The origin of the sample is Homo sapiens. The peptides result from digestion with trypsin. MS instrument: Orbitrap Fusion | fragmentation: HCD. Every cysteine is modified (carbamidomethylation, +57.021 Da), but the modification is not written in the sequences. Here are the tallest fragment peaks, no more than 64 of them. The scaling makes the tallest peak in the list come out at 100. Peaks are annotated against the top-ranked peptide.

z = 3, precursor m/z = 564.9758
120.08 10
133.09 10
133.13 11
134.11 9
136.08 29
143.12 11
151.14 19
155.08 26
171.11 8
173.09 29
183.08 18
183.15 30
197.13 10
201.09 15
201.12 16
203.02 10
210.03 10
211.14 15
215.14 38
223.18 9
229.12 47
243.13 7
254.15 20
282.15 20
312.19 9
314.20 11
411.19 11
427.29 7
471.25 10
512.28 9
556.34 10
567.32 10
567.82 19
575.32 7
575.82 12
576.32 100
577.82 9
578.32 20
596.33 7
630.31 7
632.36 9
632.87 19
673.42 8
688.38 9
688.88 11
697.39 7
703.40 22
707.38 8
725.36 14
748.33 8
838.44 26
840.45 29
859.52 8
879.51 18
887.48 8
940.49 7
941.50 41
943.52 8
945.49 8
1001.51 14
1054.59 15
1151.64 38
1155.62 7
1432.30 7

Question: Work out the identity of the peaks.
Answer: y9++ at 576.32, VE internal at 229.12, y7 at 941.50, y9 at 1151.64, LT internal at 215.14, LP-CO internal at 183.15, a2 at 173.09, y6 at 840.45, imm Y at 136.08, y5 at 703.40, b3-H2O at 282.15, y1 at 151.14, y10++ at 632.87, b2-H2O at 183.08, VE-CO internal at 201.12, b2 at 201.09, y8 at 1054.59, LP internal at 211.14, PLTHFE internal at 725.36, y1-H2O at 133.13, AV-CO internal at 143.12, y11-H2O++ 13C at 688.88, b4-H2O at 411.19, y2 at 314.20, y9-H2O++ at 567.32, LT-H2O internal at 197.13, y7++ at 471.25, imm F at 120.08, y11-H2O++ at 688.38, PLT internal at 312.19, y1-NH3 at 134.11, AV internal at 171.11, y11++ at 697.39, EL internal at 243.13, y3 at 427.29

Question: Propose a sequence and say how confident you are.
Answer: EAVELPLTHFELYK[+4.0251] (prob. 99%)